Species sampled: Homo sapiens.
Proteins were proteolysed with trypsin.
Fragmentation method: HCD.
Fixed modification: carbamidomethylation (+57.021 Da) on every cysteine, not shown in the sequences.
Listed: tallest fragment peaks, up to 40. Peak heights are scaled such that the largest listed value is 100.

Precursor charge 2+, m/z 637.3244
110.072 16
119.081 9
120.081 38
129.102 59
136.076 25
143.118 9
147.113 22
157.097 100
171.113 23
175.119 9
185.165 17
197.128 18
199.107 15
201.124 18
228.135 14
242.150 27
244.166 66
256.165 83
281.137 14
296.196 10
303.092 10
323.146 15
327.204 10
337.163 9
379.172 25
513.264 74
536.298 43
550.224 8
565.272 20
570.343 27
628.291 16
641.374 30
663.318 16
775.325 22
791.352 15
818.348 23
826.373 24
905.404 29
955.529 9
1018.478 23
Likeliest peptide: [Carbamyl]-LVLNYDPGDPK
Reliability: high, 99%
Monoisotopic mass: 1272.6350 Da | Species: Homo sapiens | Measured neutral mass: 1272.634 Da
Fragment annotation:
y1	147.113
y2	244.166
y5	513.264
y6	628.291
y7	791.352
y8	905.404
y9	1018.478
b1	157.097
b2	256.165
a1	129.102
int LN	228.135
int VLN	327.204
imm. Y	136.076